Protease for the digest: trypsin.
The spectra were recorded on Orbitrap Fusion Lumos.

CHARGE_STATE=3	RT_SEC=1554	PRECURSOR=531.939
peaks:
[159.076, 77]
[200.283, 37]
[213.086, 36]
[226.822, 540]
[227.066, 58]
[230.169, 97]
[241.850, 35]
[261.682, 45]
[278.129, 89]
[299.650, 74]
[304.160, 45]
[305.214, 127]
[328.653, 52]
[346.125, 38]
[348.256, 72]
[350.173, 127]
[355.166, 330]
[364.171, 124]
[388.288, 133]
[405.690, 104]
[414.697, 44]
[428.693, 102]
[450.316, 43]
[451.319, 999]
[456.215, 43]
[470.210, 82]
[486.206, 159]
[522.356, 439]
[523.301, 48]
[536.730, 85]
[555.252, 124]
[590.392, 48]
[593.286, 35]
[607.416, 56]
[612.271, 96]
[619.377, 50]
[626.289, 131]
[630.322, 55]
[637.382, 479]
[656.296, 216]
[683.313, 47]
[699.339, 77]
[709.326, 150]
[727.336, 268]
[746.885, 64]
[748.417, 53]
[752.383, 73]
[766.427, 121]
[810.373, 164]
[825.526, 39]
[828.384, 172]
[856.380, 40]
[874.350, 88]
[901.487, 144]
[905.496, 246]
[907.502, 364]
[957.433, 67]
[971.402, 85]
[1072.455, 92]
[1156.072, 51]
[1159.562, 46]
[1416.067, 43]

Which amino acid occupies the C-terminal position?
Residue: lysine (K).

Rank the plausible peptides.
1. TPGREDATEDAK(tmtpro) (prob. 0.99)

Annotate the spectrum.
451.319 y1 +K(tmtpro)
522.356 y2 +A
261.682 y2++
637.382 y3 +D
766.427 y4 +E
746.885 y11++
656.296 b6
328.653 b6++
727.336 b7 +A
364.171 b7++
828.384 b8 +T
414.697 b8++
957.433 b9 +E
1072.455 b10 +D
536.730 b10++
619.377 y3-H2O
748.417 y4-H2O
709.326 b7-H2O
355.166 b7-H2O++
810.373 b8-H2O
405.690 b8-H2O++
470.210 b9-H2O++
699.339 a7
346.125 internal TED
555.252 internal PGRED
626.289 internal PGREDA
305.214 whole tag

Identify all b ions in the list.
b6, b7, b8, b9 and b10.

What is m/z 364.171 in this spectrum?
mz=364.171; ion=b7++; description=the first 7 residues (TPGREDA), charge 2+

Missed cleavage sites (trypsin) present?
Missed sites: 1, after R4.

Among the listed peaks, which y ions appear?
y1, y2, y3, y4 and y11.